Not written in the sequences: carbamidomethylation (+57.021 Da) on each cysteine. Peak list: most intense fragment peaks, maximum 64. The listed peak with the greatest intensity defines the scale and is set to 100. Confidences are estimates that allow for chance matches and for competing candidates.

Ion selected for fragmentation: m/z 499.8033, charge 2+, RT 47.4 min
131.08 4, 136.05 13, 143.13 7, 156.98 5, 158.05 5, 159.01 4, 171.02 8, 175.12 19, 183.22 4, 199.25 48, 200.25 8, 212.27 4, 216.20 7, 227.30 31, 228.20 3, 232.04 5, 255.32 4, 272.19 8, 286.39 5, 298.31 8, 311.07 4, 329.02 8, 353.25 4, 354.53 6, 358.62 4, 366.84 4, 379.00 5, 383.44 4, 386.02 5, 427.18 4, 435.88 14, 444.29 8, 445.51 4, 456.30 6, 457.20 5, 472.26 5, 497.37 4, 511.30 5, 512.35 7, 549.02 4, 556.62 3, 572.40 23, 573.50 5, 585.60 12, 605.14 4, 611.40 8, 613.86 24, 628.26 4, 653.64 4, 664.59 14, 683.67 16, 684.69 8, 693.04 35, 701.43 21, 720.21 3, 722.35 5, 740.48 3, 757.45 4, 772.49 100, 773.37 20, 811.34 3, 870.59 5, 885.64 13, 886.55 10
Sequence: LLAEQLGVR (prob. 99%)
Calculated monoisotopic mass: 997.5920 Da | Source protein: Conserved hypothetical alanine and leucine rich protein (MSMEI_2678, I7G7B0) | Location: 135-143 | Species: Mycolicibacterium smegmatis | Neutral mass: 997.592 Da | Order taken from the database: L6-V8
Ions assigned:
  772.49 y7+
  199.25 a2+
  227.30 b2+
  572.40 y5+
  701.43 y6+
  773.37 y7+ M+1
  175.12 y1+
  885.64 y8+
  886.55 y8+ M+1
  298.31 b3+
  444.29 y4+
  573.50 y5+ M+1

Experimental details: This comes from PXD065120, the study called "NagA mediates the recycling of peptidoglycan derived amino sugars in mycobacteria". The material is from Mycolicibacterium smegmatis. Conditions of this sample: material: whole cells; medium: Middlebrook 7H9; time: mid-exponential phase (OD600 0.8); genotype: wild type. Proteolytic enzyme: trypsin. The spectra were recorded on Orbitrap Fusion. Fragment tolerance: 0.5 m/z.